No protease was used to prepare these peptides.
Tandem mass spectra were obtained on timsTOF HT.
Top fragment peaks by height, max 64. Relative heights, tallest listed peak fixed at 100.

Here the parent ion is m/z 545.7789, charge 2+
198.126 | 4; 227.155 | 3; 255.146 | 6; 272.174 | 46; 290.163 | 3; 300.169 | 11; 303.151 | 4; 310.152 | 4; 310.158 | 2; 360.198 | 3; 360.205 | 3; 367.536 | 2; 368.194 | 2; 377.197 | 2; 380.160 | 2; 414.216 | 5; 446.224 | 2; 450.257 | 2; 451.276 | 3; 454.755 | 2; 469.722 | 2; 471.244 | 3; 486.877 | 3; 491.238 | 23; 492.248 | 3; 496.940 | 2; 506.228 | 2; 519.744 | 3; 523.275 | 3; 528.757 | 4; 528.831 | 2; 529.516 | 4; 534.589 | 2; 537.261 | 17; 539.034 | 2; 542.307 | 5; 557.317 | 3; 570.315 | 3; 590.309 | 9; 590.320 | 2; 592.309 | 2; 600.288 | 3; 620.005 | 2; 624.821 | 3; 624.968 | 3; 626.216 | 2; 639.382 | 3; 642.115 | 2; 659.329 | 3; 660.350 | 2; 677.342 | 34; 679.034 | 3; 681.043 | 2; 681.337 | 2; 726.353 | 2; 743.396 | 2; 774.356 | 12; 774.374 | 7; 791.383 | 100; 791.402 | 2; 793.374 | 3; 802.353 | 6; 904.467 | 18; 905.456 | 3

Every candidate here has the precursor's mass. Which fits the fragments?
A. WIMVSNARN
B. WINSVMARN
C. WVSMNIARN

B (WINSVMARN).

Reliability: 0.99
Fragment matches:
272.174,a2+
300.169,b2+
360.198,y3+
414.216,b3+
471.244,b8-NH3++
491.238,y4+
537.261,p-NH3++
590.309,y5+
659.329,y6-H2O+
677.342,y6+
774.356,y7-NH3+
791.383,y7+
904.467,y8+